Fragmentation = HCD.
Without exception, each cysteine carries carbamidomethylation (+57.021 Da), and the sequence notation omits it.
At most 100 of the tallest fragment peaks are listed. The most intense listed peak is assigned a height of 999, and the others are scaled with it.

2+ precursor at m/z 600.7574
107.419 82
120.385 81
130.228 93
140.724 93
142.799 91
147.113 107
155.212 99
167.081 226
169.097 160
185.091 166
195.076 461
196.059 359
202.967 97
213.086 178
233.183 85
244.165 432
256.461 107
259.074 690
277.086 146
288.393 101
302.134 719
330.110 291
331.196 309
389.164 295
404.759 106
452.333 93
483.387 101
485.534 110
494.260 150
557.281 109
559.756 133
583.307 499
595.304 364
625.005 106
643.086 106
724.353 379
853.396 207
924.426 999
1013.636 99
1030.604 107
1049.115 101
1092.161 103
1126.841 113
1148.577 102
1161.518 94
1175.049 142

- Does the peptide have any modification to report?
  Yes. To be listed: oxidation on M2.

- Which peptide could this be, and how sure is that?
  EM(+15.99)AEETYSPK (confidence 99%)

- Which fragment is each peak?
  y8 (924.426), b2-H2O (259.074), y2 (244.165), y6 (724.353), y5 (595.304), y3 (331.196), b3-H2O (330.110), int. SP-H2O (167.081), y7 (853.396), b2-CH4SO (213.086), int. SP (185.091), y4 (494.260), b2 (277.086), y1 (147.113)

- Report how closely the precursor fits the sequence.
  The calculated m/z is 600.7581, so the error is -1.1 ppm.

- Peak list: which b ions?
  b2.